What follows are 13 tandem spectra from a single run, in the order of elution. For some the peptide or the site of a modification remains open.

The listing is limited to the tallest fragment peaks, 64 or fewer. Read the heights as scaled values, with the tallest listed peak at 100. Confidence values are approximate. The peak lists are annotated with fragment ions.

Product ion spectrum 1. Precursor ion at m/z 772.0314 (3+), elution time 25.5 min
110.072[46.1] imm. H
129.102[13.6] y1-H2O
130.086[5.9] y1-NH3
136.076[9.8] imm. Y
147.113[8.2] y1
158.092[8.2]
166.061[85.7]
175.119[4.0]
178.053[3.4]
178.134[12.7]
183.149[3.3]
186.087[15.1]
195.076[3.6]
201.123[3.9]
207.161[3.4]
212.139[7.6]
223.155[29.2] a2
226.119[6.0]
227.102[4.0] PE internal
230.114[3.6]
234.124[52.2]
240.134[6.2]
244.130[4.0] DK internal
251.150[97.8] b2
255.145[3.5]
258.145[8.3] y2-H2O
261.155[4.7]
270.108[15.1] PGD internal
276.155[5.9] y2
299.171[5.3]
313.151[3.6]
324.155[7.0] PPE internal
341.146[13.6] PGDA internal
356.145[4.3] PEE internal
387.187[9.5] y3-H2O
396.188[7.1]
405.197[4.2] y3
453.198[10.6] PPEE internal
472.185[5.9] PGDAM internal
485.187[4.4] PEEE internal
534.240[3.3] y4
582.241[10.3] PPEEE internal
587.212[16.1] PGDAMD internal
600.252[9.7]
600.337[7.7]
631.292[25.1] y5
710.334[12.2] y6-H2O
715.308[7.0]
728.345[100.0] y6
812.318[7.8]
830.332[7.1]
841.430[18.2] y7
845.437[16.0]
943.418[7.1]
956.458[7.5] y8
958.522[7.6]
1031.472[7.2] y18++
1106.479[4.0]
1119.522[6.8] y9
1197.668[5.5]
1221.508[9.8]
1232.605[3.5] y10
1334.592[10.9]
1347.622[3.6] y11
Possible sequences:
  IHPGDAMDKDLYDLPPEEEK with an M+2 precursor - very high, 99%
Intensity explained: 60% | Source protein: Glutamine synthetase (glnA, A0A291ILR8)

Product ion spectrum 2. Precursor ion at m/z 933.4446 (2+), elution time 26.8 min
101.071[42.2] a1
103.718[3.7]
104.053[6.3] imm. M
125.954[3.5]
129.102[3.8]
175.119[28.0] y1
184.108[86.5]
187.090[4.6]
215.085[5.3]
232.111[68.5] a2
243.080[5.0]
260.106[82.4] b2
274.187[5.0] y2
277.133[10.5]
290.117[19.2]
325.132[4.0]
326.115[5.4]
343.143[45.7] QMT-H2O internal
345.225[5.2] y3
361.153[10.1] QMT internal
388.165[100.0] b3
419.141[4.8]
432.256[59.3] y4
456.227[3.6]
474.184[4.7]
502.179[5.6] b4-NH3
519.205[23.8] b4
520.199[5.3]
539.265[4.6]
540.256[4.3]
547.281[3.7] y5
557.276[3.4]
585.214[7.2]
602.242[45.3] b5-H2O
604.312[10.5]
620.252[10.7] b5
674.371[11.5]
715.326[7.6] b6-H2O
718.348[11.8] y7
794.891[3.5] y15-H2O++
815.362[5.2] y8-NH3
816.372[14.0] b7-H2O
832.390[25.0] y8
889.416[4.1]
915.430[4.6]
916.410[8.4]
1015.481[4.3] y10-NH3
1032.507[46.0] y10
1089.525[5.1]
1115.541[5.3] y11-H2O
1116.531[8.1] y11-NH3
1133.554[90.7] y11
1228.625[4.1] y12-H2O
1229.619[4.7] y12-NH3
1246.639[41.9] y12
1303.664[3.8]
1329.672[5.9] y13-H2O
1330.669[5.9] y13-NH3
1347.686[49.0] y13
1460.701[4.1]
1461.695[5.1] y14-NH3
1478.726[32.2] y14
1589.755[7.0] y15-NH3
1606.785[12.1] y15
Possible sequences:
  (cam)-AMQMTLTVTNNGDSAVR - low, 55%
  AM(cam)QMTLTVTNNGDSAVR - very low, 20%
The fragments leave the site open.

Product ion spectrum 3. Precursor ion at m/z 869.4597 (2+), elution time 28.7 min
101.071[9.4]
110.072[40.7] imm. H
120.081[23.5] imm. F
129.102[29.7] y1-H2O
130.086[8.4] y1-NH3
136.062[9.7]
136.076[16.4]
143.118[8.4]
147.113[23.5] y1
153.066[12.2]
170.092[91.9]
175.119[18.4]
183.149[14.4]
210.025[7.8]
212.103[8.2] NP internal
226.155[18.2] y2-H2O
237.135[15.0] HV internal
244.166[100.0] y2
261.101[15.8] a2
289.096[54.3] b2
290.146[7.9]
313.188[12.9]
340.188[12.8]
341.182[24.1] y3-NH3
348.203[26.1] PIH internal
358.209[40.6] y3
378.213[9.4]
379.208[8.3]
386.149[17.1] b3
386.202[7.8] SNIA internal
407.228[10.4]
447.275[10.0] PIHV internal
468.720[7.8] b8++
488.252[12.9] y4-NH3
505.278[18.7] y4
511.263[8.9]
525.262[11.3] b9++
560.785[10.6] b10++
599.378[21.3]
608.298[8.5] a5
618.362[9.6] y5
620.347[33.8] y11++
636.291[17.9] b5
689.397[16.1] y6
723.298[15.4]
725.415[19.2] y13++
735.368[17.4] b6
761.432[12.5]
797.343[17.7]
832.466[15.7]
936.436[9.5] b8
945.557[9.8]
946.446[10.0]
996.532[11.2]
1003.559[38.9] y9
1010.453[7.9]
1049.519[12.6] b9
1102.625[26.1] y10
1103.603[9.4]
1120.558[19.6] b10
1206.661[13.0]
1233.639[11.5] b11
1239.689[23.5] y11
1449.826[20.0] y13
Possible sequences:
  (carb)-NMPIHVSNIAIFNPK - moderate, 80%

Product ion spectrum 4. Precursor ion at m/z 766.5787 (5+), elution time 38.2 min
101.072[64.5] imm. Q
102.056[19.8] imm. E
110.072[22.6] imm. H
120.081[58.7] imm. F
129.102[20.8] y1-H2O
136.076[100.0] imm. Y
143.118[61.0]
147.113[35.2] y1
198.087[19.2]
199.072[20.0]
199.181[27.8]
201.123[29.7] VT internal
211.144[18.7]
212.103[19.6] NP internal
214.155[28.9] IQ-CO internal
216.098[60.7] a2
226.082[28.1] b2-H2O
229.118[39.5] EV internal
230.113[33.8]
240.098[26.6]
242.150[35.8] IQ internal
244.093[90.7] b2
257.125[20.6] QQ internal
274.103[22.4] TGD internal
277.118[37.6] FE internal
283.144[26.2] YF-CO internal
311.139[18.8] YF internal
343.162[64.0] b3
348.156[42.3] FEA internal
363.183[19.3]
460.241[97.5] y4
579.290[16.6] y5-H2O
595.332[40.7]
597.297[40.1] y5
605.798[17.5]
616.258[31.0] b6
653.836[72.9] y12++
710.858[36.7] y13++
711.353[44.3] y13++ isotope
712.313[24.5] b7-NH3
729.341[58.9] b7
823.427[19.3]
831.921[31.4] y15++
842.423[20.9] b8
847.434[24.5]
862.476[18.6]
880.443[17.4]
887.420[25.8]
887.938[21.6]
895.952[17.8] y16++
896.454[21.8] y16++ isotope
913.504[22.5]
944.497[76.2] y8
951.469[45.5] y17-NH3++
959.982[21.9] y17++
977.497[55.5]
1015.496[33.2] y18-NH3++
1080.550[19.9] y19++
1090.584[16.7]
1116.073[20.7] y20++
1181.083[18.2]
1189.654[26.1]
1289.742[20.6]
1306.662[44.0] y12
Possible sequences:
  NEVTGDLIQSTYFEALQQQELNPAGHPHIHPSEK with an M+1 precursor - very high, 98%
Intensity explained: 74% | Source protein: Trigger factor (tig, A0A177MXL5)

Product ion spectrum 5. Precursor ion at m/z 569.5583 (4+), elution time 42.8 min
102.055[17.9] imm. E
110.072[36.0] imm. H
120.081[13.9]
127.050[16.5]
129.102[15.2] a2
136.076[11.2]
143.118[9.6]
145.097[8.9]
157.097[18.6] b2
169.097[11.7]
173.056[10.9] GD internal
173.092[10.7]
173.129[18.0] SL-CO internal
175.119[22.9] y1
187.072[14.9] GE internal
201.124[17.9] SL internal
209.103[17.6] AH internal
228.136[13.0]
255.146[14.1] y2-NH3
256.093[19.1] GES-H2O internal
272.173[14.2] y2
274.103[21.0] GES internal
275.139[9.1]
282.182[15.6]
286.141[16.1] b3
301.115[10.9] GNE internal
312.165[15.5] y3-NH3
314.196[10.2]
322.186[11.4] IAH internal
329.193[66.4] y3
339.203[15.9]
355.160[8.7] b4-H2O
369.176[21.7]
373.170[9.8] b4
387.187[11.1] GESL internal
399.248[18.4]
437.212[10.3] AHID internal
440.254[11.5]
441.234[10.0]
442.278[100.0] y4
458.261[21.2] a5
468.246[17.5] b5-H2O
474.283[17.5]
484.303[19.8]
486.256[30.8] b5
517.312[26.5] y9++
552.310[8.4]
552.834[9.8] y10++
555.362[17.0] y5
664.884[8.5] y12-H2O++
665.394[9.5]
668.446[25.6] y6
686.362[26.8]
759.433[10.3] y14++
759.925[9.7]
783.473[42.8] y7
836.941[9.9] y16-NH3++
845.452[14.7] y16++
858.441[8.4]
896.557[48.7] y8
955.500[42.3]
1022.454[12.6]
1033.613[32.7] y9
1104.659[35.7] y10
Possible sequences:
  VGESLVGDGNEIAHIDLILGPR with an M+1 precursor - very high, 99%
Intensity explained: 71% | Source protein: 5,6,7,8-tetrahydromethanopterin hydro-lyase (A1356_15645, A0A177N516)

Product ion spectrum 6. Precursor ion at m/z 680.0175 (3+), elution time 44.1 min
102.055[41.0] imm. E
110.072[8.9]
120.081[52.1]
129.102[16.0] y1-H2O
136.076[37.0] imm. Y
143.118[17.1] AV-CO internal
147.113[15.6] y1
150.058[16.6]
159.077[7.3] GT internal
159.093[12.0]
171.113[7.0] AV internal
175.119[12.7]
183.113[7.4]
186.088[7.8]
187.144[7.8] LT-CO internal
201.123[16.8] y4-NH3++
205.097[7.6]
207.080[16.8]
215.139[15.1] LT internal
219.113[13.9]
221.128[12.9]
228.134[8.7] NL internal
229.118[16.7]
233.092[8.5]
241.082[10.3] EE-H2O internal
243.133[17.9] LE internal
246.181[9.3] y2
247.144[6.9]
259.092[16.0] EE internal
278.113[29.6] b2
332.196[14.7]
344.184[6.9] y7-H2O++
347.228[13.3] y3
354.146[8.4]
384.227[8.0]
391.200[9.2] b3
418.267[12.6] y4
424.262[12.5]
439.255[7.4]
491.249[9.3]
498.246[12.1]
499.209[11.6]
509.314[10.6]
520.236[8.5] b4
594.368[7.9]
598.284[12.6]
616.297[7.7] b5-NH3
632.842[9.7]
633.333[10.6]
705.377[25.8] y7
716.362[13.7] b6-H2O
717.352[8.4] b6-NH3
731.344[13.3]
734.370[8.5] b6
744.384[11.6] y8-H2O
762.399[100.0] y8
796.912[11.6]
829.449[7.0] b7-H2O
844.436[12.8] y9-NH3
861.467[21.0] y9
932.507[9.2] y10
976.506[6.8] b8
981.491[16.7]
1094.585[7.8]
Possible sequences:
  YNLELTLEEAVGGTEATVK with an M+1 precursor - very high, 99%
Intensity explained: 59%

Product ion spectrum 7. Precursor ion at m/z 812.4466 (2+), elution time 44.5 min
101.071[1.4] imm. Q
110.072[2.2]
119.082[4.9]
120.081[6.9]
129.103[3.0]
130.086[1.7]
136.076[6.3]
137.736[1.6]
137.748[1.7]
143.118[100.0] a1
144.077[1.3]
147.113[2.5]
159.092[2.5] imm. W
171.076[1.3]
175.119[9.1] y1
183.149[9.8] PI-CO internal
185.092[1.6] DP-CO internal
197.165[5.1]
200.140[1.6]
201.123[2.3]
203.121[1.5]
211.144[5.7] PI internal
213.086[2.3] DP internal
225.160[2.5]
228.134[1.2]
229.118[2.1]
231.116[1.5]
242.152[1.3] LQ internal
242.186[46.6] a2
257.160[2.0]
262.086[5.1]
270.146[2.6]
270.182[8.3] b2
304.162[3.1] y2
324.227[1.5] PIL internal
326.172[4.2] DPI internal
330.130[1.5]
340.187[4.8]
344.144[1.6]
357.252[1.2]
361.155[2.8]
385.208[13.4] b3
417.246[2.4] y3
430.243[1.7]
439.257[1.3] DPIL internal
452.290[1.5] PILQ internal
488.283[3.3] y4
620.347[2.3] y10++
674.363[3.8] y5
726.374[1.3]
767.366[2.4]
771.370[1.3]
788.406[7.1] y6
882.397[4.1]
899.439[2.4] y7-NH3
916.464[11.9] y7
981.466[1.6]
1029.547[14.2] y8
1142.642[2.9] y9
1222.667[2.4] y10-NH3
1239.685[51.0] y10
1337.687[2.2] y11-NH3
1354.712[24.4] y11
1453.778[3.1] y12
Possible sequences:
  (cam)-IVDPILQNWAIER - high, 90%
Intensity explained: 80% | Source protein: Glucose-6-phosphate 1-dehydrogenase (zwf, A0A291INH4)

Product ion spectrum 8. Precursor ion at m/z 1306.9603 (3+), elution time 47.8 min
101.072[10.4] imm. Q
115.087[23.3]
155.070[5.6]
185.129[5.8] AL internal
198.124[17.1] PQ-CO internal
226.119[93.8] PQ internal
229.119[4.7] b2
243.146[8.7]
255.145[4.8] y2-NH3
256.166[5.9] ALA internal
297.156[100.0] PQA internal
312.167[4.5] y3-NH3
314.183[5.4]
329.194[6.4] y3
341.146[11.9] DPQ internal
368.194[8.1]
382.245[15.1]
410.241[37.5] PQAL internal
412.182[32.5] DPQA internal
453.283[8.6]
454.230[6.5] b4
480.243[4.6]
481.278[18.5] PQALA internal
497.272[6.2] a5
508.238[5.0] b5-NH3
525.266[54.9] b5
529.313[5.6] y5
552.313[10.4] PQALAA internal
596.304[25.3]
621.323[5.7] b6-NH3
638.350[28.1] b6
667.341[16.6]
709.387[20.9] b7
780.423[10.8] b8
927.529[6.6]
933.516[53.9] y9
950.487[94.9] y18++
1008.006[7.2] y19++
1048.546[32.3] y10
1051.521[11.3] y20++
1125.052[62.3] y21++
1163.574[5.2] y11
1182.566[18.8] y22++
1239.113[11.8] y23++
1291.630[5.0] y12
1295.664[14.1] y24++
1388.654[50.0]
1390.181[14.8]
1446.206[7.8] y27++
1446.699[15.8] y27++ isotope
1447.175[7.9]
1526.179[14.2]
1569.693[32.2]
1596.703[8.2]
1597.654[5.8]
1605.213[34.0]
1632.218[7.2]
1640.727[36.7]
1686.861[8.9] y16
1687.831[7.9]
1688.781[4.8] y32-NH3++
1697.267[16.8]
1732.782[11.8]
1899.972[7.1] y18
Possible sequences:
  IDPQALAASC(cam)DGELLDFSDGRPQAVQDDSGFLSLGPR with an M+1 precursor - very high, 99%
Intensity explained: 70%

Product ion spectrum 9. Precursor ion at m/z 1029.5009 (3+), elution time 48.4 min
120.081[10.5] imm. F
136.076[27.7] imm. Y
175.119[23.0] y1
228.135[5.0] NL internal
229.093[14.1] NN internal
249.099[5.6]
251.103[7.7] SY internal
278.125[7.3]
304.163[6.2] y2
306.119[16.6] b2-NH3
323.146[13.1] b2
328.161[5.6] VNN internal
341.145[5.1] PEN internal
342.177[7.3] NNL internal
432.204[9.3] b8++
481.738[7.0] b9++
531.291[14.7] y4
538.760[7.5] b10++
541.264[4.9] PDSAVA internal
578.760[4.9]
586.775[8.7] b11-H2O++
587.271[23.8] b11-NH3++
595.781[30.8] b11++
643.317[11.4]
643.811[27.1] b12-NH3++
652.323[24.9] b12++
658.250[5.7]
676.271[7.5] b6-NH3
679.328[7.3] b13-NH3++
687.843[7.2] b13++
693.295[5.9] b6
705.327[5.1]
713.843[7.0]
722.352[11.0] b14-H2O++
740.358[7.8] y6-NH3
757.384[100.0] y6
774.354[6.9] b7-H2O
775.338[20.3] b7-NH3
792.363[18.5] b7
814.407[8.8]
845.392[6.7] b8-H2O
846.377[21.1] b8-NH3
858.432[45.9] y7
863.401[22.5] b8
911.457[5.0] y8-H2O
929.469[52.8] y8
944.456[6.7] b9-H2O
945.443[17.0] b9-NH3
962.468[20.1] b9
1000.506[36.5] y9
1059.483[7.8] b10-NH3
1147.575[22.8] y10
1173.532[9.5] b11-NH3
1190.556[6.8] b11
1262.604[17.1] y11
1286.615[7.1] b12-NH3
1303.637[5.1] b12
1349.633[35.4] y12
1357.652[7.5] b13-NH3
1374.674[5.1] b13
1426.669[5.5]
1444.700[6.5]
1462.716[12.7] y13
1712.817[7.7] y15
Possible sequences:
  QH(cam)PDSAVAVNNLASYLSDFAATPENLER - low, 60%
  (cam)-QHPDSAVAVNNLASYLSDFAATPENLER - very low, 5%
The fragments leave the site open.

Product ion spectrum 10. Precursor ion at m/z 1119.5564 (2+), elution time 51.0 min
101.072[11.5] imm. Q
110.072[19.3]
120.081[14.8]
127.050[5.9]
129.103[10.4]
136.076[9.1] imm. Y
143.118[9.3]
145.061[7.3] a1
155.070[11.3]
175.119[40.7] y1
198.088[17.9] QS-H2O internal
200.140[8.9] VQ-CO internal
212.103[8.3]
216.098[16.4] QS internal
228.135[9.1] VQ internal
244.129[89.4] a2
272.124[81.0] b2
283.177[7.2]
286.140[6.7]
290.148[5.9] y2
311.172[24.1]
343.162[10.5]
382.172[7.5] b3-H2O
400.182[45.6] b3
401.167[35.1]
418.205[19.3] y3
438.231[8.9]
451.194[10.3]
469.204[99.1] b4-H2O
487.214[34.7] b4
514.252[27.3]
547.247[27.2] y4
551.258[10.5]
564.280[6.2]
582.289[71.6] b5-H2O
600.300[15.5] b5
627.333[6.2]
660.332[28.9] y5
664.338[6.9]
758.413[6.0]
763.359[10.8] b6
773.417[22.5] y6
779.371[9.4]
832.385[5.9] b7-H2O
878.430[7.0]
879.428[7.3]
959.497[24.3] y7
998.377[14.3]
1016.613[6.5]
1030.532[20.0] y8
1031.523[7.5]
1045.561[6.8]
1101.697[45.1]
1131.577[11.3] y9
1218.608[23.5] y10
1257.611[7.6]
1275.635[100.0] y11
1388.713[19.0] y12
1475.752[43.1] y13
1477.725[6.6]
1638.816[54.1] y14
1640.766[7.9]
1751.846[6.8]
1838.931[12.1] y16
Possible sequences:
  (cam)-DVQSIYSIGSTAWIIEQDR - moderate, 70%

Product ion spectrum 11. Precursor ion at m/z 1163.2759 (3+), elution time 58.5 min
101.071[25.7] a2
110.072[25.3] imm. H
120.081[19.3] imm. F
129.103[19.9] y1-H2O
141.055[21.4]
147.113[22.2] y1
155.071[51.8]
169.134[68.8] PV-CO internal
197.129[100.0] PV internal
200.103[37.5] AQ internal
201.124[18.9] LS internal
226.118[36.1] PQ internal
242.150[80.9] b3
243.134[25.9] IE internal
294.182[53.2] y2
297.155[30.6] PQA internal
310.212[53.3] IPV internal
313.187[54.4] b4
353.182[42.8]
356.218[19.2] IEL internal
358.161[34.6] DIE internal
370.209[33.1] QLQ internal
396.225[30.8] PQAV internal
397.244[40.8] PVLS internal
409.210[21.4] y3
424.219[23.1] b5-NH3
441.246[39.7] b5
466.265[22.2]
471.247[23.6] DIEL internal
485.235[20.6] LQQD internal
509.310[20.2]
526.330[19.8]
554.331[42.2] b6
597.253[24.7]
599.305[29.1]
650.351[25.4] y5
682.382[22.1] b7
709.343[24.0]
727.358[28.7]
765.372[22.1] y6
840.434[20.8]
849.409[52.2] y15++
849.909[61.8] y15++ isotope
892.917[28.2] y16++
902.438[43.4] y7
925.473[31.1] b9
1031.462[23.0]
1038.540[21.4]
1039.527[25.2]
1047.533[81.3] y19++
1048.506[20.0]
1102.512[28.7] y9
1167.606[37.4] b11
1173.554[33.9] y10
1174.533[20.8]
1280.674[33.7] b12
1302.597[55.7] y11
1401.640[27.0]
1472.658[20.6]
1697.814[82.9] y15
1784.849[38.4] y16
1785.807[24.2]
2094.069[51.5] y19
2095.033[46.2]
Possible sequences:
  AGLAQLQQDIELIPVLSPQAVEAAEHDLQDFK with an M+1 precursor - very high, 99%
Intensity explained: 76% | Source protein: Chromosome segregation protein SMC (A1356_21005, A0AA91D8I9)

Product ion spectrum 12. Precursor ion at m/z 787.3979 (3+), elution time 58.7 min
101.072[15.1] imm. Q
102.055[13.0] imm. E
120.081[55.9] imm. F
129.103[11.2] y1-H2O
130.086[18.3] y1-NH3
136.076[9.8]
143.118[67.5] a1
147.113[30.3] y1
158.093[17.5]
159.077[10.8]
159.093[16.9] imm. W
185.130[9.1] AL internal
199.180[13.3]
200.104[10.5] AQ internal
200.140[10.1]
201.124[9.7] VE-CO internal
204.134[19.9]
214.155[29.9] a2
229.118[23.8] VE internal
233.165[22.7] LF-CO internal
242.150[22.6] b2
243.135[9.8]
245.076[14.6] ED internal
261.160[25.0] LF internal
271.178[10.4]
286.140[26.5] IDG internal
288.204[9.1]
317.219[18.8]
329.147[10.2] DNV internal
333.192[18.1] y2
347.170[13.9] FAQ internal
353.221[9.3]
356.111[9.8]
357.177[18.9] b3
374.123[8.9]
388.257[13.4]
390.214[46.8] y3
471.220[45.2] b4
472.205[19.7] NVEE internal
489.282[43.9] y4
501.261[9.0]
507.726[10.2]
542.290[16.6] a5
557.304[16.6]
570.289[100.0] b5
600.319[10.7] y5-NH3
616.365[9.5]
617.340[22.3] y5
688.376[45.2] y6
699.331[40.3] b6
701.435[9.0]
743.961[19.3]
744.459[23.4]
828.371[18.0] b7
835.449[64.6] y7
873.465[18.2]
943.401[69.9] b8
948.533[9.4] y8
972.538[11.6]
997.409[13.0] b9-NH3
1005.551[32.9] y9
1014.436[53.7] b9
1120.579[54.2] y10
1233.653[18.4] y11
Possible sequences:
  (cam)-LADNVEEDALIDGLFAQVGWK - moderate, 70%

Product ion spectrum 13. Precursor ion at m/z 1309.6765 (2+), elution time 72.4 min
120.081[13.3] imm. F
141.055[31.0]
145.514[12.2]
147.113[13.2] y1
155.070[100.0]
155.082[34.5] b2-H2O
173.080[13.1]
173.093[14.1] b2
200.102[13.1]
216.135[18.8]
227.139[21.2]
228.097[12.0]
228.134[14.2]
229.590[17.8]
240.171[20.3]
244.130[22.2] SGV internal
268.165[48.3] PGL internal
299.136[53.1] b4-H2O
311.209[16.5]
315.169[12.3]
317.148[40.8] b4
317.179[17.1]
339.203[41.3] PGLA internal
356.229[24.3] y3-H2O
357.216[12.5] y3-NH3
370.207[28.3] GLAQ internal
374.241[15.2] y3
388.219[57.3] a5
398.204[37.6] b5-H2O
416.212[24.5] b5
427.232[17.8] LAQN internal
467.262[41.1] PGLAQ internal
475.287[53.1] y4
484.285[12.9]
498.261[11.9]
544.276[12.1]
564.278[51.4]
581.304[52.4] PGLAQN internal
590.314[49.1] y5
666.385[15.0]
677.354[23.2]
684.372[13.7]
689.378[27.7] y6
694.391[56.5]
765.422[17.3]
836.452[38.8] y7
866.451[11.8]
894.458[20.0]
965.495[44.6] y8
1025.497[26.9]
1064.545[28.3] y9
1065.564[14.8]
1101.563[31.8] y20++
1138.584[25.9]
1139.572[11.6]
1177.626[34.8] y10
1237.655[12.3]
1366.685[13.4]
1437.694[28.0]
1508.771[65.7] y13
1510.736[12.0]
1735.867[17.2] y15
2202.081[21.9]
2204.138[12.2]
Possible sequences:
  ATSGVPGLAQNIAEMLVEFVDTQVK with an M+1 precursor - high, 85%
  ATSGVPGLAQ(deam)NIAEMLVEFVDTQVK - very low, 10%
  ATSGVPGLAQN(deam)IAEMLVEFVDTQVK - very low, 5%
A deamidated peptide is hard to tell from a heavier isotope of the unmodified one.
Intensity explained: 57% | Source protein: ATP synthase subunit a (atpB, A0A177NIV6)

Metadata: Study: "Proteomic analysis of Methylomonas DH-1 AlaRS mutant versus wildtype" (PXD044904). Sampled organism(s): Methylomonas sp. The study asks why a single-point mutation (L219M) in alanyl-tRNA synthetase raises lactate tolerance in the methanotroph Methylomonas sp. DH-1. Whole-cell proteomes of strains carrying wild-type AlaRS or AlaRS L219M were compared under normal growth and lactate stress. Conditions of this sample: strain: DH-1; material: cells; medium: nitrate mineral salts medium with 20% methane. The protease here was trypsin. Note that the data were acquired on Q Exactive Plus with HCD fragmentation.